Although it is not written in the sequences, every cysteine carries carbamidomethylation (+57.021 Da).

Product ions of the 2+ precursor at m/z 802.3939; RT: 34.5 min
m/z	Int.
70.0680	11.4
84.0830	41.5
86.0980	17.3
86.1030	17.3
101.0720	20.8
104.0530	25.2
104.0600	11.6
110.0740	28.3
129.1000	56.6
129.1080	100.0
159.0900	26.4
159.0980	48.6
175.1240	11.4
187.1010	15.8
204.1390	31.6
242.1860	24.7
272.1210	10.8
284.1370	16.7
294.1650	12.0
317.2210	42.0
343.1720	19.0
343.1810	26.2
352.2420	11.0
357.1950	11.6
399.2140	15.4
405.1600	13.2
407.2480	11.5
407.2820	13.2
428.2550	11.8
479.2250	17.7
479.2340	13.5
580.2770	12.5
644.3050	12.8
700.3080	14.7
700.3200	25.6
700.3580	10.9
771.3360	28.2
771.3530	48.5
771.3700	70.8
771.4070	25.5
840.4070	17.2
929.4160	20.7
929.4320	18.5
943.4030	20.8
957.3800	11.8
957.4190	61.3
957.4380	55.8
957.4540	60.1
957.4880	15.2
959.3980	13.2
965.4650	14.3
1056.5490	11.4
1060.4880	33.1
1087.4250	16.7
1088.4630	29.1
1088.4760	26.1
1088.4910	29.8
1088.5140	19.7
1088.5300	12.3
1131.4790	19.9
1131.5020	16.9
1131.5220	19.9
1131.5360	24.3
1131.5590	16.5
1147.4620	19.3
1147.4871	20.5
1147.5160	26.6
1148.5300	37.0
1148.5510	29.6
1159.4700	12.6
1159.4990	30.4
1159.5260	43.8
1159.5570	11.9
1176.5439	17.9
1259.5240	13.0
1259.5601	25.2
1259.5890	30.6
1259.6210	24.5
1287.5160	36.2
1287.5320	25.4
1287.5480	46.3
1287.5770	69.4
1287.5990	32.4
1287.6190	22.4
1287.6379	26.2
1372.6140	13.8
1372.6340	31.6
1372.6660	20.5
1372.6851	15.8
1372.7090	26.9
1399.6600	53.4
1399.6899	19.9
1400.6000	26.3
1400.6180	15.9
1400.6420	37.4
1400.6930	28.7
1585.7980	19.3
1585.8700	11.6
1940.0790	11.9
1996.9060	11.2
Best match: RADEVEAWMAQLKG, 99%
Chemical formula: C69H110N20O22S | Mass error: -5.7 ppm | Explained intensity: 25% | From protein: Xaa-Pro aminopeptidase (SGL43_03984, A0ABM9H046) | Protein positions: 480-493
Ion assignments: 317.2210 y3; 343.1720 b3; 700.3200 b6; 771.3700 b7; 957.4380 b8; 479.2250 b8++; 1088.4760 b9; 1159.5260 b10; 1287.5770 b11; 644.3050 b11++; 1400.6420 b12; 428.2550 y4-NH3; 1060.4880 a9; 1131.5220 a10; 1259.5890 a11; 1372.6660 a12; 86.0980 imm(L/I); 101.0720 imm(Q); 104.0530 imm(M); 159.0900 imm(W)

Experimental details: Organism: Streptomyces globisporus. Digestion enzyme: trypsin. The spectra were recorded on TripleTOF 5600.